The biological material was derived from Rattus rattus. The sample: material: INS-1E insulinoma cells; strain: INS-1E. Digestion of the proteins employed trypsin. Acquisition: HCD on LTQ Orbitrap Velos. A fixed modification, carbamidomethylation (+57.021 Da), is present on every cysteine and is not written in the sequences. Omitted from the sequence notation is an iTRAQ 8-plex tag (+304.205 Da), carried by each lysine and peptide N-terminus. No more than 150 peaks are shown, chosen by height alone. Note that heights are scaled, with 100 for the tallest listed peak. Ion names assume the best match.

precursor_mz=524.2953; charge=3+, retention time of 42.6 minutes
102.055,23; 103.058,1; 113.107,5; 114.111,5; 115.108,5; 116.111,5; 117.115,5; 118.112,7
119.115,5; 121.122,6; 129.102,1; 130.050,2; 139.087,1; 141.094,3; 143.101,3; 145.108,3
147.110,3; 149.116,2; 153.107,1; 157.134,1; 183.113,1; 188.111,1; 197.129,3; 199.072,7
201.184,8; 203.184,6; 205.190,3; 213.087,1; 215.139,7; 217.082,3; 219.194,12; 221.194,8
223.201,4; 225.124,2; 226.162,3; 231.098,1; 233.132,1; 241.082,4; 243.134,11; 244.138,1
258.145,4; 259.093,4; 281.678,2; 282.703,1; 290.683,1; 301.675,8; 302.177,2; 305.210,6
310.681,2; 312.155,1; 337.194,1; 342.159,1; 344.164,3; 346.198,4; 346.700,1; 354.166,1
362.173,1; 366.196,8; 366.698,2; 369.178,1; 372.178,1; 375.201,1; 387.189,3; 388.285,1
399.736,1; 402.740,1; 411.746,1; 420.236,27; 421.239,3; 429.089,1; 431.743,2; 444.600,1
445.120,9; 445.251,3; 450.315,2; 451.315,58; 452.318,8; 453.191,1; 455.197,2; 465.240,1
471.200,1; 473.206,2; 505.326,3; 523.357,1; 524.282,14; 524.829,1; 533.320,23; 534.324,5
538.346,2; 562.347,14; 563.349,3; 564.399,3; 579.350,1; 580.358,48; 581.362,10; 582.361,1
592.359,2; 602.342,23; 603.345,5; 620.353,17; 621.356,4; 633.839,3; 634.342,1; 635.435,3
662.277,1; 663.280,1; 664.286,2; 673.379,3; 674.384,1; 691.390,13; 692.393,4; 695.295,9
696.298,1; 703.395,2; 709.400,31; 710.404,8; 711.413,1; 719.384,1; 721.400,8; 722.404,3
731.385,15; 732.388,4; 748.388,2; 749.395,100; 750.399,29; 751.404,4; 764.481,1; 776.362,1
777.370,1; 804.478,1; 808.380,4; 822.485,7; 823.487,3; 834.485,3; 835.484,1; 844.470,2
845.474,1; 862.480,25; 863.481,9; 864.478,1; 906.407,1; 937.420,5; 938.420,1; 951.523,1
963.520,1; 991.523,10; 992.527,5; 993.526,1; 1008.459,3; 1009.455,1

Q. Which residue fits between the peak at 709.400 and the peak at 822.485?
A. Between the peaks lies a gap of 113.085, matching leucine or isoleucine (L/I), for which the residue mass is 113.084.

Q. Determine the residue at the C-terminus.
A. Lysine, symbol K.

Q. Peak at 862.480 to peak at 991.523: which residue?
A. The distance between the peaks is 129.043, which fits the residue mass of glutamate (E), 129.043.

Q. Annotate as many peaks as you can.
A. 451.32 (y1 +K), 226.16 (y1²⁺), 580.36 (y2 +E), 290.68 (y2²⁺), 709.40 (y3 +E), 822.49 (y4 +L), 411.75 (y4²⁺), 951.52 (y5 +E), 420.24 (b1 +D), 533.32 (b2 +L), 620.35 (b3 +S), 749.40 (b4 +E), 862.48 (b5 +L), 991.52 (b6 +E), 562.35 (y2-H2O), 281.68 (y2-H2O²⁺), 691.39 (y3-H2O), 346.20 (y3-H2O²⁺), 804.48 (y4-H2O), 402.74 (y4-H2O²⁺), 602.34 (b3-H2O), 731.39 (b4-H2O), 844.47 (b5-H2O), 505.33 (a2), 592.36 (a3), 721.40 (a4), 834.49 (a5), 963.52 (a6), 199.07 (internal-SE-H2O), 215.14 (internal-EL-CO), 217.08 (internal-SE), 225.12 (internal-EL-H2O), 231.10 (internal-EE-CO), 241.08 (internal-EE-H2O), 243.13 (internal-EL), 259.09 (internal-EE), 354.17 (internal-ELE-H2O), 372.18 (internal-ELE), 102.06 (immonium E), 305.21 (cleaved tag), 113.11 (reporter), 114.11 (reporter), 115.11 (reporter), 116.11 (reporter), 117.12 (reporter), 118.11 (reporter), 119.12 (reporter), 121.12 (reporter), 103.06 (immonium E M+1), 244.14 (internal-EL M+1), 346.70 (y3-H2O²⁺ M+1), 421.24 (b1 M+1), 452.32 (y1 M+1), 534.32 (b2 M+1), 563.35 (y2-H2O M+1), 581.36 (y2 M+1), 582.36 (y2 M+2), 603.35 (b3-H2O M+1), 621.36 (b3 M+1), 692.39 (y3-H2O M+1), 710.40 (y3 M+1), 711.41 (y3 M+2), 722.40 (a4 M+1), 732.39 (b4-H2O M+1), 750.40 (b4 M+1), 751.40 (b4 M+2), 823.49 (y4 M+1), 835.48 (a5 M+1), 845.47 (b5-H2O M+1), 863.48 (b5 M+1), 864.48 (b5 M+2), 992.53 (b6 M+1), 993.53 (b6 M+2)

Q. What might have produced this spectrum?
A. DLSELEEK (99%)